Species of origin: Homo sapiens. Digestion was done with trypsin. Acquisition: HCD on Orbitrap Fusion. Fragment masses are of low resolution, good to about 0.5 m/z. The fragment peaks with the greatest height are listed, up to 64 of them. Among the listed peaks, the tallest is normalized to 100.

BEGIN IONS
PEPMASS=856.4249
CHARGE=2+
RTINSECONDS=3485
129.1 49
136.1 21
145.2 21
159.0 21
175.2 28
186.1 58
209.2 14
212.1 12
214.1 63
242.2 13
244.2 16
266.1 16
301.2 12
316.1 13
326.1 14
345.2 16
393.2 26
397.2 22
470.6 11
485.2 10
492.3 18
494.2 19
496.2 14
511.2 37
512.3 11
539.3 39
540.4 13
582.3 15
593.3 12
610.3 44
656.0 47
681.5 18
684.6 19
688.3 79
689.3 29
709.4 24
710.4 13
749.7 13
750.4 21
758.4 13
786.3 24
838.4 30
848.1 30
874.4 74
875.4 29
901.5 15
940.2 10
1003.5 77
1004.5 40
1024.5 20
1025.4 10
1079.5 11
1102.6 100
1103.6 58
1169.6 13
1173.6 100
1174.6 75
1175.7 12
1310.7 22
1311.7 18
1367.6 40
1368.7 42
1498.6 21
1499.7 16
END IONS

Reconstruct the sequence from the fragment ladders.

The precursor appears at m/z 856.4249 with charge 2+; its neutral mass is 1710.835 Da.

Beginning at water plus a proton (19.018), read the y ions from the C-terminus:
y1 175.2: +156.2 = R
y3 393.2: +218.0 = perhaps A + F, or A + M(+15.99), or C + D, or M + S (order unknown)
y4 492.3: +99.1 = V
y6 688.3: +196.0 = perhaps P + V (order unknown)
y7 874.4: +186.1 = W
y8 1003.5: +129.1 = E
y9 1102.6: +99.1 = V
y10 1173.6: +71.0 = A
y11 1310.7: +137.1 = H
y12 1367.6: +56.9 = G
y13 1498.6: +131.0 = M
Step from the last y ion to MH+: 213.2 = perhaps G + R, or N + V (order unknown)

b ions read from the N-terminal end; the starting point is a proton (1.007):
b2 214.1: +213.1 = perhaps G + R, or N + V (order unknown)
b3 345.2: +131.1 = M
b5 539.3: +194.1 = perhaps G + H, or P + P (order unknown)
b6 610.3: +71.0 = A
b7 709.4: +99.1 = V
b8 838.4: +129.0 = E
b9 1024.5: +186.1 = W

So far the sequence reads [213.1 Da]MGHAVEW[196.0 Da]V[218.0 Da]R, with masses in place of the unread parts.

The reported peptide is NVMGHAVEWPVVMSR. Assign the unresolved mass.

NV accounts for the 213.1 gap (calc. 213.111).
PV accounts for the 196.0 gap (calc. 196.121).
MS accounts for the 218.0 gap (calc. 218.073).
The whole peptide comes to 1710.833 Da, against 1710.835 measured.

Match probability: 99%
Assigned peaks: y1 at 175.2 | y3 at 393.2 | y4 at 492.3 | y6 at 688.3 | y7 at 874.4 | y8 at 1003.5 | y9 at 1102.6 | y10 at 1173.6 | y11 at 1310.7 | y11(2+) at 656.0 | y12 at 1367.6 | y12(2+) at 684.6 | y13 at 1498.6 | b2 at 214.1 | b3 at 345.2 | b5 at 539.3 | b6 at 610.3 | b7 at 709.4 | b8 at 838.4 | b9 at 1024.5 | y2-H2O at 244.2 | b6-NH3 at 593.3 | a2 at 186.1 | a5 at 511.2 | a6 at 582.3 | immonium W at 159.0 | b5 isotope at 540.4 | y6 isotope at 689.3 | b7 isotope at 710.4 | y7 isotope at 875.4 | y8 isotope at 1004.5 | b9 isotope at 1025.4 | y9 isotope at 1103.6 | y10 isotope at 1174.6 | y11 isotope at 1311.7 | y12 isotope at 1368.7 | y13 isotope at 1499.7